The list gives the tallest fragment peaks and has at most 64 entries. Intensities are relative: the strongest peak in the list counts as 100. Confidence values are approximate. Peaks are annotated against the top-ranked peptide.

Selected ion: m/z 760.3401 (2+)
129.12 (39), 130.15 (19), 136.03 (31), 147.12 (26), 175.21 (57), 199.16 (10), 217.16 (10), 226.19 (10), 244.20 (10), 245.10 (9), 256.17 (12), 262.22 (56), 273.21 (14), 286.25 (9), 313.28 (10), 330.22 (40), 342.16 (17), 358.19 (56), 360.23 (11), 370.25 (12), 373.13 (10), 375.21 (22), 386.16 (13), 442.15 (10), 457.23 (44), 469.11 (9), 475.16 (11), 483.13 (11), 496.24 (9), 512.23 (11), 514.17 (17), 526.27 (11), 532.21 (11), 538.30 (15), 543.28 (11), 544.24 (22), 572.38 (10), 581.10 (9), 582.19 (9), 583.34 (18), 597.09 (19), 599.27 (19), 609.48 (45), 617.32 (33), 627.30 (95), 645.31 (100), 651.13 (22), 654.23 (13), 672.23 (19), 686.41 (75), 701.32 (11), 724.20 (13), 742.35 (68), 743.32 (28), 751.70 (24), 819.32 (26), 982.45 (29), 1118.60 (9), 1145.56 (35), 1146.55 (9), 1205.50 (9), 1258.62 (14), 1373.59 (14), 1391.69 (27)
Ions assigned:
- 147.12: y1 +K
- 262.22: y2 +D
- 375.21: y3 +I
- 538.30: y4 +Y
- 701.32: y5 +Y
- 1118.60: y8 +EC(cam)Q
- 1205.50: y9 +S
- 1391.69: y11 +GE
- 819.32: b7
- 982.45: b8 +Y
- 1145.56: b9 +Y
- 1258.62: b10 +I
- 1373.59: b11 +D
- 129.12: y1-H2O
- 244.20: y2-H2O
- 514.17: b5-NH3
- 751.70: precursor-H2O++
- 136.03: imm Y
- 1146.55: b9 isotope
Likeliest peptide: KGESEC(cam)QYYIDK - high, 99%
Calculated mass: 1518.6661 Da | Bonds covered: 8 of 11 | Protein's organism: Homo sapiens | Neutral mass: 1518.666 Da

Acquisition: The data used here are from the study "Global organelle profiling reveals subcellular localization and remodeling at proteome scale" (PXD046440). Organisms in this study: Homo sapiens and Human coronavirus OC43. Experimental condition: strain: HEK293; material: cells. The digest was prepared with trypsin. Instrument: Orbitrap Fusion Lumos (fragmentation by HCD). Fragments were measured at unit resolution, so match them within 0.5 m/z.